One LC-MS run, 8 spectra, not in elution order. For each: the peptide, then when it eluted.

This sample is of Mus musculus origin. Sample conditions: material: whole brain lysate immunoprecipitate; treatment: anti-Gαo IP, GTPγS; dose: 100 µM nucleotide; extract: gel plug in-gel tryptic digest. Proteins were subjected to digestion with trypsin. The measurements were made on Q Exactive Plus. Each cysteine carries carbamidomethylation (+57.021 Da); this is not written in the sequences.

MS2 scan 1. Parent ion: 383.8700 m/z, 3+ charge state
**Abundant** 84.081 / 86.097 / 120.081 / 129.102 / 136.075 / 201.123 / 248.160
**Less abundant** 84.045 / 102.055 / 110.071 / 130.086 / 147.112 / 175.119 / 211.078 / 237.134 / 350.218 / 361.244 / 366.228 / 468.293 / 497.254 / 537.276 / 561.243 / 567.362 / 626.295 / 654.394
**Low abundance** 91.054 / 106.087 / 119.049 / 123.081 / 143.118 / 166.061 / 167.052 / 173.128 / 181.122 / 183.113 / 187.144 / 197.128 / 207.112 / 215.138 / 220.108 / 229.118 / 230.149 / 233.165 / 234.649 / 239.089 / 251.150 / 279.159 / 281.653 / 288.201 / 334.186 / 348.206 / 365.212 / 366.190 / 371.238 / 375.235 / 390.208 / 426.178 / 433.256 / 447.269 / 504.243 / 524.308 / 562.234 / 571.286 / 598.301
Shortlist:
1. VHLM(ox)EYITK (very high)
Labelled peaks:
84.045,immonium E-H2O
84.081,immonium K-NH3
86.097,immonium L/I
102.055,immonium E
110.071,immonium H
129.102,y1-H2O
130.086,y1-NH3
136.075,immonium Y
147.112,y1
187.144,int(IT-CO)
197.128,int(IT-H2O)
215.138,int(IT)
230.149,y2-H2O
237.134,b2
248.160,y2
251.150,int(HL)
350.218,b3
361.244,y3
433.256,b4-CH4SO
497.254,b4
524.308,y4
598.301,a5
626.295,b5
tR = 64.5 min

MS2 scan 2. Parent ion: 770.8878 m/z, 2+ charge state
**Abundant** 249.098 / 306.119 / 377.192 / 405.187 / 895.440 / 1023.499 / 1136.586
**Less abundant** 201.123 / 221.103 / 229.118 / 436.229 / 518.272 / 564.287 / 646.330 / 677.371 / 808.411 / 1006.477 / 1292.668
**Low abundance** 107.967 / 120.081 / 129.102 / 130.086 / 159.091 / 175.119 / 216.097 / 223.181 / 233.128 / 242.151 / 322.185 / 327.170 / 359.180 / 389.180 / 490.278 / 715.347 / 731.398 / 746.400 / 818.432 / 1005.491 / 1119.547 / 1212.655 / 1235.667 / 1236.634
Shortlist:
1. (pyro)-QHGVLQSMLQNFR (very high)
Labelled peaks:
120.081,immonium F
175.119,y1
216.097,int(QS)
221.103,a2
242.151,int(LQ)
249.098,b2
306.119,b3
322.185,y2
377.192,a4
405.187,b4
436.229,y3
490.278,a5
518.272,b5
564.287,y4
646.330,b6
677.371,y5
715.347,b7-H2O
808.411,y6
895.440,y7
1005.491,y8-H2O
1006.477,y8-NH3
1023.499,y8
1136.586,y9
1292.668,y11
tR = 152.8 min

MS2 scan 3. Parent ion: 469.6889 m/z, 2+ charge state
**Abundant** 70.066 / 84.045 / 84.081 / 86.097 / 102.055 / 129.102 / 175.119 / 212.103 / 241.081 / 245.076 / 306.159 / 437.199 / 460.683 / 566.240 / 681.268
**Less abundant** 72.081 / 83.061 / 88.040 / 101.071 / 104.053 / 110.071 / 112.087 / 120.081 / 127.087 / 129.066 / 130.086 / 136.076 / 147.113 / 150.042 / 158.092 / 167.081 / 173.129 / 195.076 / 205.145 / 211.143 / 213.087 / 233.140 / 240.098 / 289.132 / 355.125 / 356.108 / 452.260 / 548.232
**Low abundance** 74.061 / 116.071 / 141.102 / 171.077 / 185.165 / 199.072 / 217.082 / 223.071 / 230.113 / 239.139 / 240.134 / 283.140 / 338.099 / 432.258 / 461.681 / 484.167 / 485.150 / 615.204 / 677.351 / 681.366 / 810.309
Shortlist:
1. QEDEMMR (very high)
Labelled peaks:
84.045,immonium E-H2O
88.040,immonium D
101.071,a1
102.055,immonium E
104.053,immonium M
112.087,immonium R-NH3
158.092,y1-NH3
175.119,y1
217.082,int(ED-CO)
230.113,a2
240.098,b2-H2O
241.081,b2-NH3
245.076,int(ED)
289.132,y2-NH3
306.159,y2
355.125,b3-H2O
356.108,b3-NH3
437.199,y3
460.683,prec-H2O++
484.167,b4-H2O
485.150,b4-NH3
548.232,y4-H2O
566.240,y4
615.204,b5-H2O
681.268,y5
810.309,y6
tR = 35.7 min

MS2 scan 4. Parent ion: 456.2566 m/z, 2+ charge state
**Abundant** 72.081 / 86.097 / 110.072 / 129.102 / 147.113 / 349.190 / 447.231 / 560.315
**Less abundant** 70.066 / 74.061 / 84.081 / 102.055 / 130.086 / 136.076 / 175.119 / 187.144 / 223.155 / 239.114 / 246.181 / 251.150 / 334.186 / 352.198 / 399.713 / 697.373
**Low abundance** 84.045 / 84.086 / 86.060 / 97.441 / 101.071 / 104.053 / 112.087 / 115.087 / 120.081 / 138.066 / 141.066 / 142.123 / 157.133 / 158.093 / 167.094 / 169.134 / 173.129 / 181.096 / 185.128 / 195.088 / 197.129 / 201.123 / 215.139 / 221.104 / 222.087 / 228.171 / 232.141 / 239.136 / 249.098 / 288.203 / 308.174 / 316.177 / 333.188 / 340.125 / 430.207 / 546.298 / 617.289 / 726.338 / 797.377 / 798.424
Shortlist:
1. LTHINTGR (very high)
Labelled peaks:
74.061,immonium T
86.097,immonium L/I
110.072,immonium H
112.087,immonium R-NH3
158.093,y1-NH3
175.119,y1
187.144,a2
197.129,b2-H2O
215.139,b2
221.104,int(TH-H2O)
223.155,int(HI-CO)
232.141,y2
239.114,int(TH)
251.150,int(HI)
333.188,y3
334.186,b3-H2O
349.190,y6++
352.198,b3
399.713,y7++
430.207,y4-NH3
447.231,y4
560.315,y5
697.373,y6
798.424,y7
tR = 30.6 min

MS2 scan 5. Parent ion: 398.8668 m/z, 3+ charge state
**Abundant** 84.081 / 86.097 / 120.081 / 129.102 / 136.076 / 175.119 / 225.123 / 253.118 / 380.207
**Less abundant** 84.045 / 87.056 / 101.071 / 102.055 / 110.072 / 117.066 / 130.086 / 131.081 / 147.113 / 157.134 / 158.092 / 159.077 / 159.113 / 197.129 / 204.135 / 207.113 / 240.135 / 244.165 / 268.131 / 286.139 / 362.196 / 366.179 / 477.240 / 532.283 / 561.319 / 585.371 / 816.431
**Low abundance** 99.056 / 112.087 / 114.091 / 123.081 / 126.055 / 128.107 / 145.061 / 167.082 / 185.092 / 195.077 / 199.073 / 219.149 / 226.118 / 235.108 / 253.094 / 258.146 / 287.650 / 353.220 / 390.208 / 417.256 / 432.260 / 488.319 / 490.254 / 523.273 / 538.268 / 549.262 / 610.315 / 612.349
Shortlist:
1. GSAYGNIDNKR (very high)
Labelled peaks:
84.081,immonium K-NH3
86.097,immonium L/I
87.056,immonium N
112.087,immonium R-NH3
117.066,a2
136.076,immonium Y
145.061,b2
158.092,y1-NH3
175.119,y1
380.207,y6++
417.256,y3
490.254,y8++
532.283,y4
816.431,y7
tR = 33.9 min

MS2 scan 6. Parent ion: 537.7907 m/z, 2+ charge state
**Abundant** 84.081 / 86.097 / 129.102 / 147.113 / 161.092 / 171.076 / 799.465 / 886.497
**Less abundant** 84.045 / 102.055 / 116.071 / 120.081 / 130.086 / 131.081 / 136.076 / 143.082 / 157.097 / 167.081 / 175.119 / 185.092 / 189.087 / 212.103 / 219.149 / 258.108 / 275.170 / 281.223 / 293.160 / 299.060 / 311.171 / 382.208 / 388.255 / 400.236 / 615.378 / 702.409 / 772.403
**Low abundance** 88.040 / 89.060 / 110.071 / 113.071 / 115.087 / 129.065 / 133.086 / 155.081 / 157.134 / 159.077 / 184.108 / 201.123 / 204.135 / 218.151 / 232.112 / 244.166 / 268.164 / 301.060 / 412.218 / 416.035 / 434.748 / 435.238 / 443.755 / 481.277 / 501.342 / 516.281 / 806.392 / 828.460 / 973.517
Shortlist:
1. TSSPSNLLGAK (very high)
Labelled peaks:
84.081,immonium K-NH3
86.097,immonium L/I
129.065,int(GA)
129.102,y1-H2O
130.086,y1-NH3
147.113,y1
157.097,int(SP-CO)
161.092,a2
167.081,int(SP-H2O)
171.076,b2-H2O
185.092,int(SP)
189.087,b2
201.123,y2-NH3
218.151,y2
258.108,b3-H2O
275.170,y3
388.255,y4
400.236,y8++
412.218,int(PSNL)
434.748,y9-H2O++
435.238,y9-NH3++
443.755,y9++
501.342,y5
615.378,y6
702.409,y7
799.465,y8
886.497,y9
973.517,y10
tR = 65.1 min

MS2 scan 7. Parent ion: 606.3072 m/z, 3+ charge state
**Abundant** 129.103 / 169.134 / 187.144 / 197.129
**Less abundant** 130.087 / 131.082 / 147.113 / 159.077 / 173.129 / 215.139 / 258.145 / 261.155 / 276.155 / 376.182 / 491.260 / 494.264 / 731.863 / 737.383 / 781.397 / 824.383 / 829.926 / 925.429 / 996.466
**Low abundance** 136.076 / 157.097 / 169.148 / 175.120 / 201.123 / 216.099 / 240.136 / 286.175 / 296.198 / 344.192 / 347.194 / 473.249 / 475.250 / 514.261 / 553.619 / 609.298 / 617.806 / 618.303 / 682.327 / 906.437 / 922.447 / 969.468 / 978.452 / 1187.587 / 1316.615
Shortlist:
1. ASPVVEERPDKDFAEK (very high)
Labelled peaks:
129.103,y1-H2O
130.087,y1-NH3
131.082,a2
147.113,y1
159.077,b2
258.145,y2-H2O
276.155,y2
296.198,int(PVV)
347.194,y3
494.264,y4
514.261,int(VEER)
553.619,y14+++
609.298,y5
617.806,y10++
618.303,y10++ M+1
682.327,y11++
731.863,y12++
737.383,y6
781.397,y13++
829.926,y14++
tR = 57.7 min

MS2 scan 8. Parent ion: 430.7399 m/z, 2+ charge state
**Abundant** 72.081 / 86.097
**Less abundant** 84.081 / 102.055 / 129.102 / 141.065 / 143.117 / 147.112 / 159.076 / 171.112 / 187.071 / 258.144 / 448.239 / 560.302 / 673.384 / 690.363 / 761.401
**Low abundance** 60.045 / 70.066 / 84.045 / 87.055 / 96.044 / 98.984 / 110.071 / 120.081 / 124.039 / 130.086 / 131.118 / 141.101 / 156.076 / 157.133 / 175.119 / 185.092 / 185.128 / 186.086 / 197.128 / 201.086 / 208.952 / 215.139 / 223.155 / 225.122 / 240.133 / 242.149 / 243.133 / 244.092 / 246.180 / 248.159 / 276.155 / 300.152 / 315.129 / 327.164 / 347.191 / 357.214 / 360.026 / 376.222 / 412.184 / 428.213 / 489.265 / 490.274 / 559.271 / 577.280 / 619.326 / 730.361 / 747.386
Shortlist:
1. VALETAEK (very high)
Labelled peaks:
72.081,immonium V
84.045,immonium E-H2O
84.081,immonium K-NH3
86.097,immonium L/I
102.055,immonium E
129.102,y1-H2O
130.086,y1-NH3
143.117,a2
147.112,y1
157.133,int(AL-CO)
171.112,b2
185.128,int(AL)
201.086,int(AE)
215.139,int(LE-CO)
225.122,int(LE-H2O)
243.133,int(LE)
258.144,y2-H2O
276.155,y2
347.191,y3
448.239,y4
559.271,y5-H2O
577.280,y5
690.363,y6
761.401,y7
tR = 39.5 min